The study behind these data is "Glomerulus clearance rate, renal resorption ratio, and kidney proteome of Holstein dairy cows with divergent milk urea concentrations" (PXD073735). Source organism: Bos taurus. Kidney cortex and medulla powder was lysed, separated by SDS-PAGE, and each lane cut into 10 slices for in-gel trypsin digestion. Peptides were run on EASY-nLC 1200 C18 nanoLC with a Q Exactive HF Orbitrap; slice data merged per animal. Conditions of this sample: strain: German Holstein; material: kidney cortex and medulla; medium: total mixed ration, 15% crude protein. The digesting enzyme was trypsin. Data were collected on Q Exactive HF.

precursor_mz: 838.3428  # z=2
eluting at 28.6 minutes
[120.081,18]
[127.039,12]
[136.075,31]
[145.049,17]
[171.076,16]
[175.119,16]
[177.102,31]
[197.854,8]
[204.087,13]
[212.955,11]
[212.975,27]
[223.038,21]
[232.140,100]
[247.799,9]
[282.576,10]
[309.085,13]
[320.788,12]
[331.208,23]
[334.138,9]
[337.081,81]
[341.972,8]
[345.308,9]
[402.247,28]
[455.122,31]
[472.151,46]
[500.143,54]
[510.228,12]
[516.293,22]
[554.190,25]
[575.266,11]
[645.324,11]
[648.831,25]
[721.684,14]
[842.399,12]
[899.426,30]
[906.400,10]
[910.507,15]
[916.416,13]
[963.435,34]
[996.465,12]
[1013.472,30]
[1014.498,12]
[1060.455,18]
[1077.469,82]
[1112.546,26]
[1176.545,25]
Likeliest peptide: C(+47.98)ANYVNGNM(+15.99)ENAVGR, fairly high, 85%; or something else, very low, 15%
PTMs: trioxidation on C1 and oxidation on M9
Calculated monoisotopic mass: 1674.6726 Da
Mass error: -0.9 ppm
Share of listed intensity explained: 61%
Cleavages seen: 12 of 14
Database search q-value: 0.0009
From protein: Neprilysin (MME, E1BPL8)
Position in protein: 411-425
Species: Bos taurus
Assigned peaks: {"y1+": 175.119, "y2+": 232.140, "y3+": 331.208, "y4+": 402.247, "y5+": 516.293, "y6+": 645.324, "y8+": 906.400, "y9+": 963.435, "y10+": 1077.469, "y11+": 1176.545, "b2+": 223.038, "b3+": 337.081, "b4+": 500.143, "y10-CH4SO+": 1013.472, "y10-NH3+": 1060.455, "y11-CH4SO+": 1112.546, "a3+": 309.085, "a4+": 472.151, "imm. Y": 136.075}